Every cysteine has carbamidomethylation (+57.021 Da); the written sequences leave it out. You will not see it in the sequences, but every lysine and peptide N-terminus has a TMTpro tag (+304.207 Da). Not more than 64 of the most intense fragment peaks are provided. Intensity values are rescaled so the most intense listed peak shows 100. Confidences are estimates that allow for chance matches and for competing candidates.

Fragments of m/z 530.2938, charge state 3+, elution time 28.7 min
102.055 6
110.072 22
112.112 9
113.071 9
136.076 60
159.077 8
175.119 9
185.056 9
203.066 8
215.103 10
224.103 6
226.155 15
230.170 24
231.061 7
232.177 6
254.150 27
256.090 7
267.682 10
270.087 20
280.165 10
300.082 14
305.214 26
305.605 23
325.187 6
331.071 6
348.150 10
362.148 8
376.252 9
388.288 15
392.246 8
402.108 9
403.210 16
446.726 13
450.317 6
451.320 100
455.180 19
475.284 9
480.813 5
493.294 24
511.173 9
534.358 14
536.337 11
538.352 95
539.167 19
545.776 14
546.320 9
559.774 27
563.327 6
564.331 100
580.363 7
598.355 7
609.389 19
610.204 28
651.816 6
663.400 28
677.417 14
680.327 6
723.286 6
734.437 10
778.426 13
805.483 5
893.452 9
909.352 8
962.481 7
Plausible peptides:
1. STAVDDSASK, probability 0.99
Formula: C54[13C]14H115N13[15N]4O25; Precursor error: -0.3 ppm; Intensity explained: 42%; Backbone bonds with an ion: 9 of 9; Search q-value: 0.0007
Fragment matches:
305.214 whole tag
392.246 b1
451.320 y1
475.284 b2-H2O
493.294 b2
536.337 a3
538.352 y2
546.320 b3-H2O
564.331 b3
609.389 y3
663.400 b4
778.426 b5
893.452 b6
962.481 b7-H2O

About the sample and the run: The sample was obtained from Arabidopsis thaliana. Sample conditions: material: seedlings; medium: MS solid medium. The proteins had been digested by trypsin. Precursors were fragmented using HCD; instrument: Q Exactive HF.